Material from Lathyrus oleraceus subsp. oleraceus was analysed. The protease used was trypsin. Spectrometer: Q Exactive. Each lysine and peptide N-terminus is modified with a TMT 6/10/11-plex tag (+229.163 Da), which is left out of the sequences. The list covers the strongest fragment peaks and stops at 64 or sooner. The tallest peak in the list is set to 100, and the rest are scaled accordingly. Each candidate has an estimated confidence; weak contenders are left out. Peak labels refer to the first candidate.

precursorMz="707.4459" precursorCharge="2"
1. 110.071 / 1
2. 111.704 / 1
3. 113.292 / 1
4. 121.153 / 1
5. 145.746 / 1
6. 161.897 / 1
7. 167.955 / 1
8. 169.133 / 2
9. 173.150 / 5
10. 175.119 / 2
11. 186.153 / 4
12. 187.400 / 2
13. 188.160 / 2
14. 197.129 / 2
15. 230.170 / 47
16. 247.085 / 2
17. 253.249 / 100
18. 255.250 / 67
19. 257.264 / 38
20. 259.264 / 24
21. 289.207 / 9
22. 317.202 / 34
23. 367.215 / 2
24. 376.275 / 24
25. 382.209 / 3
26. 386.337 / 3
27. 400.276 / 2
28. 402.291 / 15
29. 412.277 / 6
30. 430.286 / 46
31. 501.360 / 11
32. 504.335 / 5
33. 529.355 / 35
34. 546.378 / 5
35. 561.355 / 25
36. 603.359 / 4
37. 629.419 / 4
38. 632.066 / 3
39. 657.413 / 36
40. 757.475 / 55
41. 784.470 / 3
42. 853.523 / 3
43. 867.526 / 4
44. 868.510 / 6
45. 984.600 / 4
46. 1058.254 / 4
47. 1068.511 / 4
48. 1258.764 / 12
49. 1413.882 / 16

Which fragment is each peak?
y1 +K	376.28
y2 +Q	504.34
y3 +G	561.36
y5 +PV	757.48
y7 +VQ	984.60
b1 +S	317.20
b2 +L	430.29
b3 +V	529.36
b4 +Q	657.41
y6-NH3	868.51
b2-H2O	412.28
a1	289.21
a2	402.29
a3	501.36
a4	629.42
precursor	1413.88
internal PV-CO	169.13
internal PV	197.13
internal QPVG	382.21
tag ion	230.17

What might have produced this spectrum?
SLVQPVGQK
Match confidence: 99%

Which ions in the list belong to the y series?
y1, y2, y3, y5 and y7.

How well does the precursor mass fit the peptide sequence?
m/z (calc) = 707.4451; error = +1.1 ppm.

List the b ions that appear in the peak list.
b1, b2, b3 and b4.

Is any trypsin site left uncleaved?
None present.